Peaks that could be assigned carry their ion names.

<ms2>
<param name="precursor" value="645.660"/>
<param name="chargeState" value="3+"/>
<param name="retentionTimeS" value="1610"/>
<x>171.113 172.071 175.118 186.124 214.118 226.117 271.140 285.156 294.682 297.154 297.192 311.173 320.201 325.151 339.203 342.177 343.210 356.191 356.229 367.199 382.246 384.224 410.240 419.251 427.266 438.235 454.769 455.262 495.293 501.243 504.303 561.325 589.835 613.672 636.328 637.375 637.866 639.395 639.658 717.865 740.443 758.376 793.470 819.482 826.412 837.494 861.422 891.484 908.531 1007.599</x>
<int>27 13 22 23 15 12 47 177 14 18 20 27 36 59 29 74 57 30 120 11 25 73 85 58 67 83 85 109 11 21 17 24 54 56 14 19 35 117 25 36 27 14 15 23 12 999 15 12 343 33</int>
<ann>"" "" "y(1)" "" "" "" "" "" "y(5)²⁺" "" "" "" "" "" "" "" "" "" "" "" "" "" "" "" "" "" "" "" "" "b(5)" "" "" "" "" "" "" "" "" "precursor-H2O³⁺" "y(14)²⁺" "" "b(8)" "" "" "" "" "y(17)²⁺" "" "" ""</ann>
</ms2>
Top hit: GRTADGSLQSASSEGSRLR (prob. 0.90)
Mods: none
Bonds covered: 5 of 18
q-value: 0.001
Species: Mus musculus
Residues whose order the peaks leave open: G1-R2, T3-D5, G6-L8, Q9-E14, G15-L18
Probable second peptide in the scan: LGNVAPTPAKPAR, 2+, precursor 646.38. Ions: b(2) 171.113, b(3) 285.156, y(3) 343.210, b(4) 384.224, b(5) 455.262, y(6) 639.395, y(7) 740.443, y(8) 837.494, y(9) 908.531, y(10) 1007.599

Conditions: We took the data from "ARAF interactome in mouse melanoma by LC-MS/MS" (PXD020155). The analysed material came from Mus musculus. Recorded for this sample: strain: NRAS-mutated mouse melanoma cells; material: cultured melanoma cells; medium: HAM F-12 with 10% fetal bovine serum; extract: anti-ARAF immunoprecipitation, on-bead tryptic digest. Cleaved with trypsin. Recorded with HCD fragmentation (instrument: Q Exactive HF-X).